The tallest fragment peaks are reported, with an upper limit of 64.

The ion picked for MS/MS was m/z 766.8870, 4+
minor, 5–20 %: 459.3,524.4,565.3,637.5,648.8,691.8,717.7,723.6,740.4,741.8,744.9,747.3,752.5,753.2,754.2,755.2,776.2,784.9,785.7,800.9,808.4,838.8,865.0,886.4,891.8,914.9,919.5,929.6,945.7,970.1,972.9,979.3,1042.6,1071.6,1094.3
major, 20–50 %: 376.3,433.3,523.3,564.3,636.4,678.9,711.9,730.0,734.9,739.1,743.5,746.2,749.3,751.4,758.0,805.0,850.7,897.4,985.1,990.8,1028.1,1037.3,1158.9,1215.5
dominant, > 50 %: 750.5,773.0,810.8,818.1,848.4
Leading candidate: (tmt)-GYHVQVTARDEDDLDENELLM(ox)K(tmt)
Est. probability: 99%
Close rivals: none close
Calculated monoisotopic mass: 3063.5225 Da
Error: -1.2 ppm
Intensity explained: 41%
Bond coverage: 11 of 21
Measured neutral mass: 3063.519 Da
Peak labels:
y1: 376.3
y2: 523.3
y2 isotope: 524.4
y3: 636.4
y3 isotope: 637.5
b15³⁺: 648.8
b17³⁺: 730.0
b11²⁺: 743.5
y4: 749.3
b18³⁺: 773.0
b12²⁺: 800.9
b19³⁺: 810.8
b20³⁺: 848.4
b21³⁺: 897.4
b14²⁺: 914.9
y14²⁺: 990.8
b16-H2O²⁺: 1028.1
b16²⁺: 1037.3
b17²⁺: 1094.3
b18²⁺: 1158.9

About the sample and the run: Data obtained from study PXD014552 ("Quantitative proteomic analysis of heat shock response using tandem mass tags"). Species of origin: Saccharomyces cerevisiae. Experimental condition: run type: fraction series; method: TMT 2-plex, multinotch SPS-MS3, Orbitrap Fusion; fraction: super-fraction 9. Fragment tolerance: 0.5 m/z.